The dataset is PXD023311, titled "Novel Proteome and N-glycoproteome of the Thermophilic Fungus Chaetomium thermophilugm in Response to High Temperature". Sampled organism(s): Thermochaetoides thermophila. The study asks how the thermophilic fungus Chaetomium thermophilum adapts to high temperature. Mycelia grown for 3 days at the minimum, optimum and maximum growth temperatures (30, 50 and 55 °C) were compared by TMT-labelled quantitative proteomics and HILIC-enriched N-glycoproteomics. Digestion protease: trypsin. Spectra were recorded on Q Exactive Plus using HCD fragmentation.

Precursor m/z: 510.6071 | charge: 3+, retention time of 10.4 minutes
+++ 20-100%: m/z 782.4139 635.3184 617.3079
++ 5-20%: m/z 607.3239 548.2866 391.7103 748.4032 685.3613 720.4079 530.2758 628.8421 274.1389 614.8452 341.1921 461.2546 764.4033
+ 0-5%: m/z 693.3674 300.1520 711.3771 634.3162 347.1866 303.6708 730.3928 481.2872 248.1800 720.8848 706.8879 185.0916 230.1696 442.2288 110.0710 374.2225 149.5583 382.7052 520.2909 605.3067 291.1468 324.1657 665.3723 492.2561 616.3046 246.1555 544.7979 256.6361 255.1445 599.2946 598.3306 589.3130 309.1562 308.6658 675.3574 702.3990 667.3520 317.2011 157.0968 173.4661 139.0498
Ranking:
1. [+229.1629]-SGSSSIPSRPAPSA - 99%
PTMs: a TMT 6/10/11-plex tag on the N-terminus
Intensity explained: 84%
Protein match: UDP-galactopyranose mutase-like protein (CTHT_0002740, G0RZF1)
Protein's organism: Chaetomium thermophilum
Order taken from the database: P10-A11, P12-S13
Peak labels: 157.0968 is internal PS-CO, 185.0916 is internal PS, 230.1696 is cleaved tag, 274.1389 is y3, 317.2011 is b1, 341.1921 is internal PSR, 374.2225 is b2, 382.7052 is y8-H2O++, 391.7103 is y8++, 442.2288 is y5, 461.2546 is b3, 520.2909 is a4, 530.2758 is b4-H2O, 544.7979 is b9++, 548.2866 is b4, 598.3306 is y6, 607.3239 is a5, 617.3079 is b5-H2O, 628.8421 is b11++, 635.3184 is b5, 667.3520 is y7-H2O, 685.3613 is y7, 720.4079 is a6, 720.8848 is b13++, 730.3928 is b6-H2O, 748.4032 is b6, 764.4033 is y8-H2O, 782.4139 is y8